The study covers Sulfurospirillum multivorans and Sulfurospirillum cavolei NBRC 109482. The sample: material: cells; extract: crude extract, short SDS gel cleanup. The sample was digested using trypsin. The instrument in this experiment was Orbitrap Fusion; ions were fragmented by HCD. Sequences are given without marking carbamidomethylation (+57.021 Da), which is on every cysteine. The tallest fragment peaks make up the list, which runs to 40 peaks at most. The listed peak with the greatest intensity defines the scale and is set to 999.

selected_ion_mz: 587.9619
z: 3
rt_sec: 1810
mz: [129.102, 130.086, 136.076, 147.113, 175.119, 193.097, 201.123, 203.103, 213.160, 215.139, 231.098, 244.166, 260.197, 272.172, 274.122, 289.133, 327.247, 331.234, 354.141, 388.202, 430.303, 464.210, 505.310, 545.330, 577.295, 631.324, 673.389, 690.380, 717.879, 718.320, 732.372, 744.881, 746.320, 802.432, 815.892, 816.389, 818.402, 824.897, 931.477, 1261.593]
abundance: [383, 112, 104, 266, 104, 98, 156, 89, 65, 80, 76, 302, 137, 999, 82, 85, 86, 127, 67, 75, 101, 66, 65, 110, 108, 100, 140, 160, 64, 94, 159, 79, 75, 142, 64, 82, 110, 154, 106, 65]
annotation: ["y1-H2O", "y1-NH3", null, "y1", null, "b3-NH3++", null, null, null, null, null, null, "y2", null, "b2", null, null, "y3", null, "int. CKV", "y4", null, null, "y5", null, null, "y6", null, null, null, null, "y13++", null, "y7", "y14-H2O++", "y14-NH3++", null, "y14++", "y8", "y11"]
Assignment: ICKVNTDEEQDVAIK, 0.99
Modified residues: only the fixed ones | Chemical formula: C73H124N20O28S | Mass error: +1.4 ppm | Residues the ladder does not order: K3-V4, N5-D7